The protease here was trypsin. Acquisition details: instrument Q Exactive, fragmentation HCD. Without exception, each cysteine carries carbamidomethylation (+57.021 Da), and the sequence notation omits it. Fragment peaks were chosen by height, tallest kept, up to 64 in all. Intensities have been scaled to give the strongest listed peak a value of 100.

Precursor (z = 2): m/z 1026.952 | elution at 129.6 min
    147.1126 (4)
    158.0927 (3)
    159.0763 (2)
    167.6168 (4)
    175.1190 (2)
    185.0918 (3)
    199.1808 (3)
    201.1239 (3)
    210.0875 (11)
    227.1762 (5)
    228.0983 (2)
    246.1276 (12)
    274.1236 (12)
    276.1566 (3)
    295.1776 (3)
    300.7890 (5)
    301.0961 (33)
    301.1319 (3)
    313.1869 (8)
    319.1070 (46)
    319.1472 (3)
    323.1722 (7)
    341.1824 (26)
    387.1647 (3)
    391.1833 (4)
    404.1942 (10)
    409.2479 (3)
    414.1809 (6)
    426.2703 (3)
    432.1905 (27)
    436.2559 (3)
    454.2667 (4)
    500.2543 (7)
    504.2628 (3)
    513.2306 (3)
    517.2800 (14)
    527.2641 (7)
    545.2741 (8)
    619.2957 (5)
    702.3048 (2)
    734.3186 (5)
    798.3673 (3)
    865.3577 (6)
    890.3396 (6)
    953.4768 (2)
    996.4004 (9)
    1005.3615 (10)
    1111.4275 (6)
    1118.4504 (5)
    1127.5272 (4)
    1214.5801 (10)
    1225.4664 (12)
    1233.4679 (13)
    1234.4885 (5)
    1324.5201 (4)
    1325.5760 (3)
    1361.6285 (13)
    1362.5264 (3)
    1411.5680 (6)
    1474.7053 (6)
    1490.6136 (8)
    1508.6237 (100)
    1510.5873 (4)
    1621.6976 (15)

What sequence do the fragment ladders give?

The neutral mass of the precursor (m/z 1026.952, 2+) is 2051.889 Da.

y ions read from the C-terminal end; the starting point is water plus a proton (19.018):
y1 147.1126: +128.0948 = K
y2 276.1566: +129.0440 = E
y3 391.1833: +115.0267 = D
y4 504.2628: +113.0795 = L/I
y5 619.2957: +115.0329 = D
y6 734.3186: +115.0229 = D
y7 865.3577: +131.0391 = M
y8 996.4004: +131.0427 = M
y9 1111.4275: +115.0271 = D
y10 1225.4664: +114.0389 = N
y12 1411.5680: +186.1016 = tentatively S + V, order unknown
y13 1508.6237: +97.0557 = P
y14 1621.6976: +113.0739 = L/I
Final y -> MH+: 431.20 = a gap that this step does not resolve

The b ladder begins at 1.007 (a proton) and is read from the N-terminus:
b2 159.0763: +158.0690 = tentatively A + S, or G + T, order unknown
b3 319.1070: +160.0307 = C(+57.02)
b4 432.1905: +113.0835 = L/I
b5 545.2741: +113.0836 = L/I

Combined: {158.0690}CLLP{186.1016}NDMMDDLDEK. These steps give only the mass of each gap. Read L as L or I.

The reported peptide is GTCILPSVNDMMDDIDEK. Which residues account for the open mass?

158.0690 Da is GT, whose residues add up to 158.069.
186.1016 Da is SV, whose residues add up to 186.100.
Total: 2051.885 Da calculated, 2051.889 Da from the precursor.

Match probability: 99%
Annotation: 147.1126 = y1, 276.1566 = y2, 391.1833 = y3, 504.2628 = y4, 619.2957 = y5, 734.3186 = y6, 865.3577 = y7, 996.4004 = y8, 1111.4275 = y9, 1225.4664 = y10, 1411.5680 = y12, 1508.6237 = y13, 1621.6976 = y14, 159.0763 = b2, 319.1070 = b3, 432.1905 = b4, 545.2741 = b5, 1490.6136 = y13-H2O, 301.0961 = b3-H2O, 414.1809 = b4-H2O, 527.2641 = b5-H2O, 404.1942 = a4, 517.2800 = a5, 185.0918 = int PS, 199.1808 = int IL-CO, 227.1762 = int IL, 246.1276 = int CI-CO, 274.1236 = int CI, 513.2306 = int PSVND